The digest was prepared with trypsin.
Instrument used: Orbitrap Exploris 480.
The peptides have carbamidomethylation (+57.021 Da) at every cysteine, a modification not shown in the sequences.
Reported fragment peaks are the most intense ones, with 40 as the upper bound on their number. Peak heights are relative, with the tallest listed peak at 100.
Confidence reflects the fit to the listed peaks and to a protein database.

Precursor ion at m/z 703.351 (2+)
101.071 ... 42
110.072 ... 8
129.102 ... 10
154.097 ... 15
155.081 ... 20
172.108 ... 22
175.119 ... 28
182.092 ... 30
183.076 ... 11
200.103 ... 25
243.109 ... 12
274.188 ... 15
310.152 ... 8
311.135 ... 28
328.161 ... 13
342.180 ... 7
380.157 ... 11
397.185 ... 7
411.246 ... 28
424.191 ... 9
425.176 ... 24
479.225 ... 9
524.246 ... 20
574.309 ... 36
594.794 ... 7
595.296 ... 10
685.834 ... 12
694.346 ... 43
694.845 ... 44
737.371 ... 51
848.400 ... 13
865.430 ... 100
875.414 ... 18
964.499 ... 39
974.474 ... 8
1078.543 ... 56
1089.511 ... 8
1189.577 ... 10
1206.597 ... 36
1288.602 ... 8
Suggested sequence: QAQNVQYYHVR
Certainty: 99%
Chemical formula: C62H92N20O18
Calculated monoisotopic mass: 1404.6898 Da
Intensity explained: 84%
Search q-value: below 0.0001
Precursor neutral mass: 1404.687 Da
Order taken from the database: Q1-A2
Annotation:
101.071 ... 42 <a1>
110.072 ... 8 <H immonium>
129.102 ... 10 <?>
154.097 ... 15 <?>
155.081 ... 20 <?>
172.108 ... 22 <a2>
175.119 ... 28 <y1>
182.092 ... 30 <b2-H2O>
183.076 ... 11 <b2-NH3>
200.103 ... 25 <b2>
243.109 ... 12 <int QN>
274.188 ... 15 <y2>
310.152 ... 8 <b3-H2O>
311.135 ... 28 <b3-NH3>
328.161 ... 13 <b3>
342.180 ... 7 <?>
380.157 ... 11 <?>
397.185 ... 7 <?>
411.246 ... 28 <y3>
424.191 ... 9 <b4-H2O>
425.176 ... 24 <b4-NH3>
479.225 ... 9 <?>
524.246 ... 20 <b5-NH3>
574.309 ... 36 <y4>
594.794 ... 7 <?>
595.296 ... 10 <y9-NH3²⁺>
685.834 ... 12 <?>
694.346 ... 43 <parent-H2O²⁺>
694.845 ... 44 <parent-H2O²⁺+i>
737.371 ... 51 <y5>
848.400 ... 13 <y6-NH3>
865.430 ... 100 <y6>
875.414 ... 18 <?>
964.499 ... 39 <y7>
974.474 ... 8 <?>
1078.543 ... 56 <y8>
1089.511 ... 8 <?>
1189.577 ... 10 <y9-NH3>
1206.597 ... 36 <y9>
1288.602 ... 8 <?>